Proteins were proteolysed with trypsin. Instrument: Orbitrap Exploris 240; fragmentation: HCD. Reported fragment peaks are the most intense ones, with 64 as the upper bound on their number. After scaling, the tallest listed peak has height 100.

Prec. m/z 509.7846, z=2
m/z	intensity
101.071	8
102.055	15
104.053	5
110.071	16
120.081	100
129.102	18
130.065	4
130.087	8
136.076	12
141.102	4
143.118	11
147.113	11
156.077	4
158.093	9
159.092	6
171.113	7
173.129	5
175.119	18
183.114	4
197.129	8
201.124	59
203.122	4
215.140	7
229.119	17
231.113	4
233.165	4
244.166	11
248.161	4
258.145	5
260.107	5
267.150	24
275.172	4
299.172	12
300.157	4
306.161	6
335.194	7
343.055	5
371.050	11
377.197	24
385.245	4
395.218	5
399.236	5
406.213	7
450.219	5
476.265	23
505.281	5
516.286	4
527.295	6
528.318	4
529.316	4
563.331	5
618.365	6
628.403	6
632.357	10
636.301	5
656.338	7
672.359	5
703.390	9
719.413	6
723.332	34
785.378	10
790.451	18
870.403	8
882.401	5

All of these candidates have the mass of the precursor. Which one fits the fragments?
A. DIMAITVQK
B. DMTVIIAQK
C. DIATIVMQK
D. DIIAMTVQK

Answer: C
Matched b and y ion counts: 4 for A, 2 for B, 9 for C and 4 for D.

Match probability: 99%
Identified fragments: 101.07 Q immonium, 104.05 M immonium, 129.10 y1-H2O, 130.09 y1-NH3, 147.11 y1, 201.12 a2, 229.12 b2, 258.15 y2-NH3, 275.17 y2, 300.16 b3, 385.25 internal ATIV, 406.21 y3, 505.28 y4, 618.37 y5, 719.41 y6, 790.45 y7